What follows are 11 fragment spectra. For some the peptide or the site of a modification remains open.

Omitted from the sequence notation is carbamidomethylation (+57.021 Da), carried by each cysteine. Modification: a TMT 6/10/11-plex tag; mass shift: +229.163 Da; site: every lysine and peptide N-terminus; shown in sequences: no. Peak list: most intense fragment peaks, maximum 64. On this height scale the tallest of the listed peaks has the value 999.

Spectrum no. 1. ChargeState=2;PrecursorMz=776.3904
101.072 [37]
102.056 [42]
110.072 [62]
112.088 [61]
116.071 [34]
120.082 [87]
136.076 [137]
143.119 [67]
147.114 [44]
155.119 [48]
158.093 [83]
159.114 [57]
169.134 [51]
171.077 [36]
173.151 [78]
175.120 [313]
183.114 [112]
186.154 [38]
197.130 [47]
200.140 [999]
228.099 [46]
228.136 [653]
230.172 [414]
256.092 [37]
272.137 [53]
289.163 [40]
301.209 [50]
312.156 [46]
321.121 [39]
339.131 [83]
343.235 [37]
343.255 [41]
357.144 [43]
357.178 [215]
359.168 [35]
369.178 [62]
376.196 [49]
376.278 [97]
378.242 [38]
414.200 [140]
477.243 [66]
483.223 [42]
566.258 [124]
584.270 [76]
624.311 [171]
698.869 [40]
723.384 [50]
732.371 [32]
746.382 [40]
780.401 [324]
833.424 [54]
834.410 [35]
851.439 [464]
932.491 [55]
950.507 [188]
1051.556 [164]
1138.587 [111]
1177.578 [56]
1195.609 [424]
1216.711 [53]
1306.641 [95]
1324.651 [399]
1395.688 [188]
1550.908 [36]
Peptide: no confident match

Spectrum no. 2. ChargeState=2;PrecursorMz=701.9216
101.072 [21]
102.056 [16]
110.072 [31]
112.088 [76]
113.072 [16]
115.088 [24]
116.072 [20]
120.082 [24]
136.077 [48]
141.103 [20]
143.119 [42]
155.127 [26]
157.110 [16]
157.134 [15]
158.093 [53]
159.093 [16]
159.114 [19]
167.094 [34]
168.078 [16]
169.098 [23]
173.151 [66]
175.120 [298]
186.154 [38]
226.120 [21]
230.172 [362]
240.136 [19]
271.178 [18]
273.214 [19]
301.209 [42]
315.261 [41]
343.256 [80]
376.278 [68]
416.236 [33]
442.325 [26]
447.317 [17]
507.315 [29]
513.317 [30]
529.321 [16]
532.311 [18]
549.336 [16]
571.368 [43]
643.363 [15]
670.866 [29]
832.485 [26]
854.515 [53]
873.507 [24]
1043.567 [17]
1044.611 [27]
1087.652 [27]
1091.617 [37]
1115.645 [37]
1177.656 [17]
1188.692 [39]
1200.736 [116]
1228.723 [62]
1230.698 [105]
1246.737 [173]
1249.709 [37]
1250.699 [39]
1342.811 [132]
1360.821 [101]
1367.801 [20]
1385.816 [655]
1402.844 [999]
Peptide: no peptide assigned

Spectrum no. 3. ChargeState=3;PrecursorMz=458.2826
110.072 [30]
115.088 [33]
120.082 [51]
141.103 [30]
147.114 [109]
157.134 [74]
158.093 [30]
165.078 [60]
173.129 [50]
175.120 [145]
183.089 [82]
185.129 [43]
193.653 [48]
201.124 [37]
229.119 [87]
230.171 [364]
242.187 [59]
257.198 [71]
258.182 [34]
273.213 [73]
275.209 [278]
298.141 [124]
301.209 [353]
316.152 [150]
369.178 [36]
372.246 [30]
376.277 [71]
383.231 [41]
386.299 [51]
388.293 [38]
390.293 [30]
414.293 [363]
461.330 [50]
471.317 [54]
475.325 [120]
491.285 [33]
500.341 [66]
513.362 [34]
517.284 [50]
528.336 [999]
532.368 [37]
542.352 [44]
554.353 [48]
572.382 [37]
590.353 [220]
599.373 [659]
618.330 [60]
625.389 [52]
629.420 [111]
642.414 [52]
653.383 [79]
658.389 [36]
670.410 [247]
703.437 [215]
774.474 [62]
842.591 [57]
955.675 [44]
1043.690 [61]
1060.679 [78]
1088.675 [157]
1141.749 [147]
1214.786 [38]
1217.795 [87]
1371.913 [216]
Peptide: VAAAGAGGGRK [0.40]
Annotation:
230.171 tag ion
258.182 y(2)-17^2
376.277 y(1)
471.317 b(3)
532.368 y(2)
542.352 b(4)
572.382 y(3)-17
599.373 b(5)
642.414 a(6)
670.410 b(6)
703.437 y(5)
774.474 y(6)

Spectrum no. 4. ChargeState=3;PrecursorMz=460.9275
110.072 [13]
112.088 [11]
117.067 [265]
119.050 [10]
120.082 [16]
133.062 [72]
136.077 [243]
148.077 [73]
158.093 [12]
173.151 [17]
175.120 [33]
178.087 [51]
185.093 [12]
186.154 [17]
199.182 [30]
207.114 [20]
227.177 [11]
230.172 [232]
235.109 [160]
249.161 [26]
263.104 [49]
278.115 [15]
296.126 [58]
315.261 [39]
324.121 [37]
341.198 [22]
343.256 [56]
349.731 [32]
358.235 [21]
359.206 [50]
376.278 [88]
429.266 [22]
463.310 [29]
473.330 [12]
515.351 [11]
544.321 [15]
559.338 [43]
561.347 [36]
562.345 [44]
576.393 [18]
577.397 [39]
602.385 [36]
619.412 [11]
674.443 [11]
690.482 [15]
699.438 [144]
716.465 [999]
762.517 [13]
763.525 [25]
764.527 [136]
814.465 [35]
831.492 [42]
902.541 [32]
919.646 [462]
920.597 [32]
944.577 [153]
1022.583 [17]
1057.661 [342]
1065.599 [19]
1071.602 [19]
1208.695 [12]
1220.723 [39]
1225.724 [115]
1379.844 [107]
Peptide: no reliable match

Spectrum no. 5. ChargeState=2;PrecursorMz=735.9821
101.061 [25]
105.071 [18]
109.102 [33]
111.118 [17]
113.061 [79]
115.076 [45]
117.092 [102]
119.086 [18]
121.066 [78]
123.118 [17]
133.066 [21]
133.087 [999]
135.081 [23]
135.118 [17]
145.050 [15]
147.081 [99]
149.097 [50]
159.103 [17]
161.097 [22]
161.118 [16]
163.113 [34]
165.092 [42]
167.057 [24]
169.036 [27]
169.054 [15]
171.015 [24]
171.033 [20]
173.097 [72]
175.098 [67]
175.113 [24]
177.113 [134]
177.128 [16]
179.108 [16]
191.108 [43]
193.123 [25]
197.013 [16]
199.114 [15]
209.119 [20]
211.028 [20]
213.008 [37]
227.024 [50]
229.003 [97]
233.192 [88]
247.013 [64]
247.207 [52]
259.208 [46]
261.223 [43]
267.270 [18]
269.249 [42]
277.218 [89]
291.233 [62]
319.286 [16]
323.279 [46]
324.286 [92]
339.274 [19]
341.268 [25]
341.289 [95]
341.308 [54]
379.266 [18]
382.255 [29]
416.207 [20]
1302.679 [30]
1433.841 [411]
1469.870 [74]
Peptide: no confident match

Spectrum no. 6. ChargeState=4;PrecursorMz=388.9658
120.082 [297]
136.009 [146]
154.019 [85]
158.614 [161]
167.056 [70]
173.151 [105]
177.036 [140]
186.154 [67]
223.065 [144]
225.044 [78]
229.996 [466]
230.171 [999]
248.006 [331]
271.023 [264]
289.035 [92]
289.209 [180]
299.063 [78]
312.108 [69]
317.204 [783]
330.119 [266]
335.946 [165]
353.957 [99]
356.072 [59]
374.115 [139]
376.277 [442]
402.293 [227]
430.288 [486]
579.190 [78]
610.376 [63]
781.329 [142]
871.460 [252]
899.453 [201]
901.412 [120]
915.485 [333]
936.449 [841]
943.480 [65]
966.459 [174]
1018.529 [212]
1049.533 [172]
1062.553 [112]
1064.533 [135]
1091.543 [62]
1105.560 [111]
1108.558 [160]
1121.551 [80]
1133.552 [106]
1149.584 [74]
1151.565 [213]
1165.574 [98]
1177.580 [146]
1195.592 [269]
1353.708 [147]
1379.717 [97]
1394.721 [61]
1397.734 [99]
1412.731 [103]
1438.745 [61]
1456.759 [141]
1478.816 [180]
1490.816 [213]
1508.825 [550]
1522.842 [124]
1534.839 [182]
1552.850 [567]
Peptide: unknown

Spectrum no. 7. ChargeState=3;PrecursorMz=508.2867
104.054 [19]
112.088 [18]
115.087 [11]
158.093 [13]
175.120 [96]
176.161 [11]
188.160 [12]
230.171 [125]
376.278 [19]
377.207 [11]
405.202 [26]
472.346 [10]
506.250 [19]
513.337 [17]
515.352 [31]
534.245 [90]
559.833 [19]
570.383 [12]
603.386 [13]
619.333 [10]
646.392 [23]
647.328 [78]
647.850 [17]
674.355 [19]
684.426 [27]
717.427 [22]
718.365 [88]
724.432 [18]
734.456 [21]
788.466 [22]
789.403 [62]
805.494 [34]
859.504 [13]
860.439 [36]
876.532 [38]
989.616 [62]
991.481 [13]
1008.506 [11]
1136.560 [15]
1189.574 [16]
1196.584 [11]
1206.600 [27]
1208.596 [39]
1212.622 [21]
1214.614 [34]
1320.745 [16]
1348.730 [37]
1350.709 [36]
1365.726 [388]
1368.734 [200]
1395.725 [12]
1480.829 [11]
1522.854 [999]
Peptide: M[+15.9949]SDIPAMKR [0.20]; M[+15.9949]SDIAPMKR [0.10]
The order of two neighbouring residues is in doubt.
Annotation for the first candidate:
104.054 immonium M
112.088 immonium R-17
158.093 y(1)-17
175.120 y(1)
230.171 tag ion
377.207 b(1)
515.352 y(2)-17
646.392 y(3)-17
717.427 y(4)-17
734.456 y(4)
789.403 b(5)
860.439 b(6)
991.481 b(7)
1320.745 a(8)
1348.730 b(8)
1522.854 precursor

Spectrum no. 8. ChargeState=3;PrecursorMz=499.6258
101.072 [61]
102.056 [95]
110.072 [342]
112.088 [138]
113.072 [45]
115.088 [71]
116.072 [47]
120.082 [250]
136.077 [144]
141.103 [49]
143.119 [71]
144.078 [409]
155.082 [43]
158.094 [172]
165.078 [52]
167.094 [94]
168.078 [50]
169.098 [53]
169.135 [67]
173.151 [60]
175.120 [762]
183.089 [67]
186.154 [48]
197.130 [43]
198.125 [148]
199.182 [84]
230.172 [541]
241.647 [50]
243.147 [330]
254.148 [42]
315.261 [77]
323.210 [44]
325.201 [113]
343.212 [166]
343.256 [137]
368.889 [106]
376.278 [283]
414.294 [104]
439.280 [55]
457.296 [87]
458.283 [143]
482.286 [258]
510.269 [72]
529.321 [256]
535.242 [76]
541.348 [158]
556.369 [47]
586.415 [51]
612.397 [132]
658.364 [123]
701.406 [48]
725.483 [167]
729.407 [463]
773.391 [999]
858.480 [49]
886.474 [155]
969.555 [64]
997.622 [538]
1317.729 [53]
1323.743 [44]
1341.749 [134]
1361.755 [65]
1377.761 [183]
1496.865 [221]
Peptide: LADENIIPARR [0.80]
Annotation:
102.056 immonium E
112.088 immonium R-17
158.094 y(1)-17
175.120 y(1)
230.172 tag ion
241.647 y(4)-17^2
315.261 a(1)
325.201 int. PAR
343.256 b(1)
414.294 b(2)
482.286 y(4)-17
529.321 b(3)
612.397 y(5)
658.364 b(4)
725.483 y(6)

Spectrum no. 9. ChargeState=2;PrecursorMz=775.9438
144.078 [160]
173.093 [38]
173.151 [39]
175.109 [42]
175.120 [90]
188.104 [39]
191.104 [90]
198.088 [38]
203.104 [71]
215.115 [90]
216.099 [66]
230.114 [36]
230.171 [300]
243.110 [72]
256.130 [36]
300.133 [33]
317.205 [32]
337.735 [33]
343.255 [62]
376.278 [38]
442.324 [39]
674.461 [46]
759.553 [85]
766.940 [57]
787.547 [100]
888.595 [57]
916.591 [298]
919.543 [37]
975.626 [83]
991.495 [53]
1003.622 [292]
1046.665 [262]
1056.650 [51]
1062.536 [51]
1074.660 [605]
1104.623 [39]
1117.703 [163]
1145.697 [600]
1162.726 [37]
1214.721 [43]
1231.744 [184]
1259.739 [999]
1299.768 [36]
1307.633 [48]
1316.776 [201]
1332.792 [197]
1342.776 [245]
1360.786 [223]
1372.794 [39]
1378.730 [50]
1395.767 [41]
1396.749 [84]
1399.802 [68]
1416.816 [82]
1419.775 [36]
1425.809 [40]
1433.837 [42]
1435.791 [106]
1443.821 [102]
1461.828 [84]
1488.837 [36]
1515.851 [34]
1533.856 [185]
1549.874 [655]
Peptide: unidentified

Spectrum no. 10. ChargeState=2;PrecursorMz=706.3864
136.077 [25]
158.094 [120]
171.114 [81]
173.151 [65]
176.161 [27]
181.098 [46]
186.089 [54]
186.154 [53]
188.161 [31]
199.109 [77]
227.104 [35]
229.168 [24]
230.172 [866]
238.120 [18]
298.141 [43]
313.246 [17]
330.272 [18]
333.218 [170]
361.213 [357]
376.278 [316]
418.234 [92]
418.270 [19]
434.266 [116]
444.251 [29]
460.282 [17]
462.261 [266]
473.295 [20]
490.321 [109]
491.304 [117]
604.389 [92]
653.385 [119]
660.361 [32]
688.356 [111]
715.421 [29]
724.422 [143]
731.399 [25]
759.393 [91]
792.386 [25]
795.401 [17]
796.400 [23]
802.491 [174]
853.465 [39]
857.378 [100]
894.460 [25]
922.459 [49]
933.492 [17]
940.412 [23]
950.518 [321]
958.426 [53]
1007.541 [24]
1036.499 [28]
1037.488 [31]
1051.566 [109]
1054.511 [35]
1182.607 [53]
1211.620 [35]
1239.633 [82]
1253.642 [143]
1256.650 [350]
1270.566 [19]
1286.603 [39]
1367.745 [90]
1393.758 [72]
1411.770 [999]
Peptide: not identified

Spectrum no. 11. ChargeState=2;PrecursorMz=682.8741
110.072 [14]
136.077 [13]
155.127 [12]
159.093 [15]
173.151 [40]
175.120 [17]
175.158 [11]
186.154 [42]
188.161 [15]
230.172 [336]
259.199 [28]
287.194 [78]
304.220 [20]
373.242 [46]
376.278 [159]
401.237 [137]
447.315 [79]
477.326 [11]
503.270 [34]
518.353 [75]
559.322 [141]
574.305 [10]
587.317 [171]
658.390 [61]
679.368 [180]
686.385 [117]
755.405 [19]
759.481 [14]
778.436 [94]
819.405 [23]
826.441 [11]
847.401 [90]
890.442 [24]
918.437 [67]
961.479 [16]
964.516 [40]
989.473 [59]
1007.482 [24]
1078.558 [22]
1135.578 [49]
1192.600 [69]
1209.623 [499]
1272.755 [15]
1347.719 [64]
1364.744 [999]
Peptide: no reliable match

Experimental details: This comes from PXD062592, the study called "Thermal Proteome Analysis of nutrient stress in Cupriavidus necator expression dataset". Species: Cupriavidus necator H16. The protease here was trypsin. Measurements were performed with Q Exactive as the instrument. Fragment m/z values are singly charged equivalents where a charge could be assigned, and as recorded otherwise.